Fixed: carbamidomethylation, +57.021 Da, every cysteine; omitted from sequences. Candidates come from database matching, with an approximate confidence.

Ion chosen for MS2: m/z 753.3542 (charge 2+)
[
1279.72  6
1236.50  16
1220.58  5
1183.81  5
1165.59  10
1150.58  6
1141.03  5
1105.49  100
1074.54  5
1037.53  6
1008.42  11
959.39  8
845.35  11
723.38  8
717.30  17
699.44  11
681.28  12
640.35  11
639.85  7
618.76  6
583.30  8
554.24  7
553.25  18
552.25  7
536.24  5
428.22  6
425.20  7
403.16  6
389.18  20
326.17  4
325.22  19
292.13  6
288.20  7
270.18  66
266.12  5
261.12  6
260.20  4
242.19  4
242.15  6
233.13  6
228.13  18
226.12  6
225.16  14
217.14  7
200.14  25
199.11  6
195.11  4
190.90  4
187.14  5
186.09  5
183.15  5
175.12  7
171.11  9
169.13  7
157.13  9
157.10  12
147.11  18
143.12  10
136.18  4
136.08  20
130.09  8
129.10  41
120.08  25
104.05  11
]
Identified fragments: 147.11 (y(1) +K); 425.20 (y(3) +YD); 554.24 (y(4) +E); 717.30 (y(5) +Y); 845.35 (y(6) +Q); 1008.42 (y(7) +Y); 1105.49 (y(8) +P); 553.25 (y(8)²⁺); 1236.50 (y(9) +M); 618.76 (y(9)²⁺); 157.10 (b(2) +VG); 270.18 (b(3) +L); 130.09 (y(1)-NH3); 536.24 (y(4)-H2O); 129.10 (a(2)); 242.19 (a(3)); 143.12 (int. GL-CO); 171.11 (int. GL); 233.13 (int. PY-CO); 261.12 (int. PY); 292.13 (int. YQ); 389.18 (int. PYQ); 552.25 (int. PYQY); 681.28 (int. PYQYE); 104.05 (imm(M)); 136.08 (imm(Y))
Candidate: VGLMPYQYEYDK
ID confidence: 99%
Precursor error: +2.0 ppm; Intensity explained: 60%; Bond coverage: 9 of 11; Protein match: CRISPR-associated regulatory protein, DevR family (cst2, B0MFZ8); Order not shown by the fragments: V1-G2, Y10-D11

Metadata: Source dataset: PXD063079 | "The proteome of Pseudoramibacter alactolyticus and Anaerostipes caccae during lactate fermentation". Organisms in this study: Anaerostipes caccae and Pseudoramibacter alactolyticus. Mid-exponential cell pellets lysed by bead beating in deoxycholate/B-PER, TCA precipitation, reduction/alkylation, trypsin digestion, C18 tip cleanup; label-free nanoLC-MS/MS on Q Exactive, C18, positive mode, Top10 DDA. The proteins were cleaved with trypsin. Acquisition details: instrument Q Exactive, fragmentation HCD.